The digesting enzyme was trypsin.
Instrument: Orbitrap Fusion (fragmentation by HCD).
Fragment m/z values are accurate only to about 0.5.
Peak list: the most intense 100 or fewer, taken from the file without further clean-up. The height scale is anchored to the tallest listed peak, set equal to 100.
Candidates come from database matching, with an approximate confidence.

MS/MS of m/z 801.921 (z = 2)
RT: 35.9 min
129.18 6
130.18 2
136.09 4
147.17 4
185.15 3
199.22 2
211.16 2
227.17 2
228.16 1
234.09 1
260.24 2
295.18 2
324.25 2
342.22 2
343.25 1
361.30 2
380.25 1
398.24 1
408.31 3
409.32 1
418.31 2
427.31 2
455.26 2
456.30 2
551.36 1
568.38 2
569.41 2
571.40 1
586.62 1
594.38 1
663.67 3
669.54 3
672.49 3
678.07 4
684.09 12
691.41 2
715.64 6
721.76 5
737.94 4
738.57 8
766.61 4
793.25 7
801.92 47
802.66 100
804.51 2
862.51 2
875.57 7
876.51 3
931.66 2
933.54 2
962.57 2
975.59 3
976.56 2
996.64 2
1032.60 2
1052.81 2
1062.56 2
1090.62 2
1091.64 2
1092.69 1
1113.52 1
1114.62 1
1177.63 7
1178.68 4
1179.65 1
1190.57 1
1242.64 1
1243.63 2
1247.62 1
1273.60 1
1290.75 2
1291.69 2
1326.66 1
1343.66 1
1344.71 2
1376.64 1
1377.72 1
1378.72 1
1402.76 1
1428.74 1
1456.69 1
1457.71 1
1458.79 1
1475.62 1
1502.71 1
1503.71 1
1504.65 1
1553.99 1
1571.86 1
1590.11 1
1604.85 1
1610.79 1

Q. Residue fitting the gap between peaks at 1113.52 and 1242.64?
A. The gap equals 129.12 and corresponds to glutamate (E), which has a residue mass of 129.04.

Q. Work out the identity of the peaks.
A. {"129.18": "b_2", "147.17": "y_1", "260.24": "y_2", "295.18": "b_4-H2O", "361.30": "y_3", "398.24": "a_5", "408.31": "b_5-H2O", "672.49": "b_13++", "737.94": "y_13++", "766.61": "y_14++", "793.25": "p-H2O++", "862.51": "y_7", "975.59": "y_8", "1090.62": "y_9", "1091.64": "y_9 M+1", "1113.52": "b_11", "1177.63": "y_10", "1178.68": "y_10 M+1", "1242.64": "b_12", "1273.60": "y_11-NH3", "1290.75": "y_11", "1326.66": "b_13-NH3", "1343.66": "b_13", "1377.72": "y_12", "1378.72": "y_12 M+1", "1457.71": "y_13-NH3", "1458.79": "y_13-NH3 M+1"}

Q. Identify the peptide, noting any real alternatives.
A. AGPSLSDISREETLK - 99%

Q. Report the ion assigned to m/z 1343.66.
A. The peak at m/z 1343.66 comes from b_13, that is, the first 13 residues (AGPSLSDISREET), charge 1+.